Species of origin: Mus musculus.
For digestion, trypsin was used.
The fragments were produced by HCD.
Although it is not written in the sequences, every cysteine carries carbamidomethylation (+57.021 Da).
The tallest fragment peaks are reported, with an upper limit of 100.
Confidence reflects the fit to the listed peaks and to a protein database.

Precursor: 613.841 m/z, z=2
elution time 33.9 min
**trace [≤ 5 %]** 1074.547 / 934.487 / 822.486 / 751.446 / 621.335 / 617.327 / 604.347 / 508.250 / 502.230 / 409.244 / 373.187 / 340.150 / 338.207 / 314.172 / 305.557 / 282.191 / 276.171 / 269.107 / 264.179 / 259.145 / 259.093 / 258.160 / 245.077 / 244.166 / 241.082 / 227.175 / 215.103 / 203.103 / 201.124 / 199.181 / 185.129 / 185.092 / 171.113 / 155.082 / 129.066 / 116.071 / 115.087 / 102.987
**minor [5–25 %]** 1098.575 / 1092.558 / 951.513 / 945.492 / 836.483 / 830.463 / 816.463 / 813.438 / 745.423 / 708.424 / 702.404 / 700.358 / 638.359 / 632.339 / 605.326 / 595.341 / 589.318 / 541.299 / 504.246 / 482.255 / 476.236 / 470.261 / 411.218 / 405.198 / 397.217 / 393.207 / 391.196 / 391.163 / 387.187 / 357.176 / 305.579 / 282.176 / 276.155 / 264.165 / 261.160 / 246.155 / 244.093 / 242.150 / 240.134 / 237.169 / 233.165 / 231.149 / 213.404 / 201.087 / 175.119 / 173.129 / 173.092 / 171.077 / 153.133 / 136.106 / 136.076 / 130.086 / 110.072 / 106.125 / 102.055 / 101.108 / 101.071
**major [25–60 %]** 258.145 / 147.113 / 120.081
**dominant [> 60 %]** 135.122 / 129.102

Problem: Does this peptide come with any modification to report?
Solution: Yes. What should be reported: a heavy SILAC label on K1, a heavy SILAC label on K5 and a heavy SILAC label on K10.

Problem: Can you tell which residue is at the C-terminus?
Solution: Lysine [K].

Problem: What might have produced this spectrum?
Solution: K[Label:13C(6)]EETK[Label:13C(6)]STEEK[Label:13C(6)] (high, 90%)

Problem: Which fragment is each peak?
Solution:
- 102.055: Imm-E
- 135.122: y1-H2O
- 136.106: y1-NH3
- 153.133: y1
- 246.155: b2-H2O
- 264.165: b2
- 282.176: y2
- 393.207: b3
- 411.218: y3
- 482.255: y8 2+
- 605.326: precursor-NH3 2+
- 945.492: b8